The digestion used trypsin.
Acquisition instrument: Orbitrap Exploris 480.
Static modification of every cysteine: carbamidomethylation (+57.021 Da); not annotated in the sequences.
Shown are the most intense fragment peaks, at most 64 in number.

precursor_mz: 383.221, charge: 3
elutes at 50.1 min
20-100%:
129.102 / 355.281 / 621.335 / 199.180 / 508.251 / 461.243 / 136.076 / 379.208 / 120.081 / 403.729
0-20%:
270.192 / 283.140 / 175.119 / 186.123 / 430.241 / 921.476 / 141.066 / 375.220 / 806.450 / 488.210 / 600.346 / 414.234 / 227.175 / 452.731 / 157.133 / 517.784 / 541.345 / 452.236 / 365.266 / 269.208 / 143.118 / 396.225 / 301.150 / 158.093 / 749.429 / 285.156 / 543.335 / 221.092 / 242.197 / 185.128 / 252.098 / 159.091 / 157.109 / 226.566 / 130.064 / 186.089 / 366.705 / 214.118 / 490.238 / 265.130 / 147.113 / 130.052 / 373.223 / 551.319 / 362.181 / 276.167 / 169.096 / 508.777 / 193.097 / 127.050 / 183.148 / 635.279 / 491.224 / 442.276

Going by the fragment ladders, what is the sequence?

Neutral precursor mass: 1146.641 Da, from m/z 383.221 at charge 3+.

y ladder as read from the C-terminus, with water plus a proton (19.018) as the base:
y1 175.119: +156.101 = R
y3 379.208: +204.089 = a gap that may be F + G (this step gives no order)
y4 508.251: +129.043 = E
y5 621.335: +113.084 = L/I
y6 749.429: +128.094 = K
y7 806.450: +57.021 = G
y8 921.476: +115.026 = D
Remainder from the last y ion to MH+: 226.17 = a gap consistent with L/I + L/I

Reading, N- to C-terminus: (226.17 Da)DGKLE(204.089 Da)R (unresolved stretches are given as masses). Mass does not tell L from I, so L stands for either.

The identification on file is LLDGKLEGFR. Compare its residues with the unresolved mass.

Gap 226.17 -> LL (226.168)
Gap 204.089 -> GF (204.090)
The peptide's calculated mass is 1146.640 Da.

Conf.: almost certain
Explained peaks: {"imm(F)": 120.081, "y1-H2O": 157.109, "y1-NH3": 158.093, "y1": 175.119, "int(GK)": 186.123, "a2": 199.180, "b2": 227.175, "int(DGK)": 301.150, "y3-NH3": 362.181, "y6-NH3²⁺": 366.705, "y6²⁺": 375.220, "y3": 379.208, "y7²⁺": 403.729, "int(LDGK)": 414.234, "y8-H2O²⁺": 452.236, "y8-NH3²⁺": 452.731, "y8²⁺": 461.243, "y4-H2O": 490.238, "y4-NH3": 491.224, "y4": 508.251, "y9-H2O²⁺": 508.777, "y9²⁺": 517.784, "y5": 621.335, "y6": 749.429, "y7": 806.450, "y8": 921.476}